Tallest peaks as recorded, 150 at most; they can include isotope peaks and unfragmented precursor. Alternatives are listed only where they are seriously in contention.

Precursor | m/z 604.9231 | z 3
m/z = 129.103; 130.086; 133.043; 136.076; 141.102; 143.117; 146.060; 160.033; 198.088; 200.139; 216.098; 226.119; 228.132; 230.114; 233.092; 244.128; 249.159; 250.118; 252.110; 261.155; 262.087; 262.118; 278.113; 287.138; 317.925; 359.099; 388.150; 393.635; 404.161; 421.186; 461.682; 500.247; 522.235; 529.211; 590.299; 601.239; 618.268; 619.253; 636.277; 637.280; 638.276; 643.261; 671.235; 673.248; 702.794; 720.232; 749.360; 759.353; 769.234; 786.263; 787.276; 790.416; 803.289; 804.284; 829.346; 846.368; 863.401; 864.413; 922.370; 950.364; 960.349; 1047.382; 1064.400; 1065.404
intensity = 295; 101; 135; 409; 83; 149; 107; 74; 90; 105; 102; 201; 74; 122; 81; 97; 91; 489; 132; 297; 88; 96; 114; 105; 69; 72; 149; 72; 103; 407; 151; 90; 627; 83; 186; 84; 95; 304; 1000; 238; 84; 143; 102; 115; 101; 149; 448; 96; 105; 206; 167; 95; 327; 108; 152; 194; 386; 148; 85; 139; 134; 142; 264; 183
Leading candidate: NYNHNC[Carbamidomethyl]FNINTC[Carbamidomethyl]NK
Assignment confidence: 0.99
Backbone bonds with an ion: 10 of 13 | Measured neutral mass: 1811.747 Da | Stretches of unproven order: N1-Y2, N3-H4, N13-K14
Explained peaks: 261.155 y2, 421.186 y3, 522.235 y4, 636.277 y5, 749.360 y6, 863.401 y7, 278.113 b2, 529.211 b4, 643.261 b5, 803.289 b6, 950.364 b7, 1064.400 b8, 129.103 y1-H2O, 130.086 y1-NH3, 244.128 y2-NH3, 404.161 y3-NH3, 618.268 y5-H2O, 619.253 y5-NH3, 846.368 y7-NH3, 702.794 y11-NH3 2+, 786.263 b6-NH3, 393.635 b6-NH3 2+, 1047.382 b8-NH3, 250.118 a2, 922.370 a7, 198.088 int. NT-H2O, 200.139 int. NI-CO, 216.098 int. NT, 228.132 int. NI, 252.110 int. NH, 262.087 int. TC[Carbamidomethyl], 262.118 int. FN, 133.043 imm(C(cam)), 136.076 imm(Y), 637.280 y5 13C, 638.276 y5 13C2, 787.276 b6-NH3 13C, 804.284 b6 13C, 864.413 y7 13C, 1065.404 b8 13C

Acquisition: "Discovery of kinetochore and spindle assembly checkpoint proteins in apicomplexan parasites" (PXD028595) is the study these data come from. The analysed material came from Plasmodium berghei anka. Conditions of this sample: strain: ANKA; extract: immunoprecipitation (on-bead digest). MS instrument: Q Exactive HF.